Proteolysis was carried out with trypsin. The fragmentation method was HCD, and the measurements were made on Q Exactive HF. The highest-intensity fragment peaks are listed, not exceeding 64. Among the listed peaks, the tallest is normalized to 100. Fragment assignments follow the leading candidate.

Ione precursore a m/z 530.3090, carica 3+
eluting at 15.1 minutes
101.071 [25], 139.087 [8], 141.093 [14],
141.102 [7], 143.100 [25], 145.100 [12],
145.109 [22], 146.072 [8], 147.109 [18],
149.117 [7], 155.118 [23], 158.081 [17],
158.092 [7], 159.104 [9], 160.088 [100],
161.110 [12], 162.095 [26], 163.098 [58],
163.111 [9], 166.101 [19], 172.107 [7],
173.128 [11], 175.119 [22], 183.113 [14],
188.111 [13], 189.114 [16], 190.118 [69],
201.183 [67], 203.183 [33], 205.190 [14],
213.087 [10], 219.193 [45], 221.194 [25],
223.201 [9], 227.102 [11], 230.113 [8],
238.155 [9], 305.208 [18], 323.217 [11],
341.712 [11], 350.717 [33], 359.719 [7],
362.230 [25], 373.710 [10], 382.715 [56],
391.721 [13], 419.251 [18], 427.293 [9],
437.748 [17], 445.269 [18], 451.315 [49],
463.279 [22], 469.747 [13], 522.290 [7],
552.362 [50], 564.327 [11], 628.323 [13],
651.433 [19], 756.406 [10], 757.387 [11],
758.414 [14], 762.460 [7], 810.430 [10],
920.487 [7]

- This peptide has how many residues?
  Number of residues: 9.

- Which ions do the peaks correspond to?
  y1+ (451.32) | y2+ (552.36) | y3+ (651.43) | b1+ (362.23) | b2+ (463.28) | b5+ (810.43) | y4-NH3+ (762.46) | b2-H2O+ (445.27) | Q immonium (101.07) | tag ion (305.21)

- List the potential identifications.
  [iTRAQ8plex]-GTM[Oxidation]SLQVTK[iTRAQ8plex]
ID confidence: 99%